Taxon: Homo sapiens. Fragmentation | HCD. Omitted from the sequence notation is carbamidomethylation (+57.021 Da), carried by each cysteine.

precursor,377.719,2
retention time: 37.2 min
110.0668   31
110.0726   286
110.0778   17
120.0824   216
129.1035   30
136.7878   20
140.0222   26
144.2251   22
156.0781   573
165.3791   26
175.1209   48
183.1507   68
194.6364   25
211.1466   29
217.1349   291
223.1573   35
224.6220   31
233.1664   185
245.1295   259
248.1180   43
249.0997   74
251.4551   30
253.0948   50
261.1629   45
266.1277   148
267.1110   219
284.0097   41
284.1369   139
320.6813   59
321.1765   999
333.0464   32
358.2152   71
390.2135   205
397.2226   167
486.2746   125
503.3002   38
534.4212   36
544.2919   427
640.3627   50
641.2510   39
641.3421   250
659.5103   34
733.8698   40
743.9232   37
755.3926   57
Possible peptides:
1. LPFIQH | probable, 95%
Calculated mass: 753.4174 Da
Backbone bonds with an ion: 5 of 5
Explained peaks: imm(H) 110.0726; imm(F) 120.0824; y1 156.0781; a2 183.1507; b2 211.1466; int(PF-CO) 217.1349; int(FI-CO) 233.1664; int(PF) 245.1295; int(FI) 261.1629; y2-H2O 266.1277; y2-NH3 267.1110; y2 284.1369; y5^2+ 321.1765; b3 358.2152; y3 397.2226; int(PFIQ) 486.2746; y4 544.2919; y5 641.3421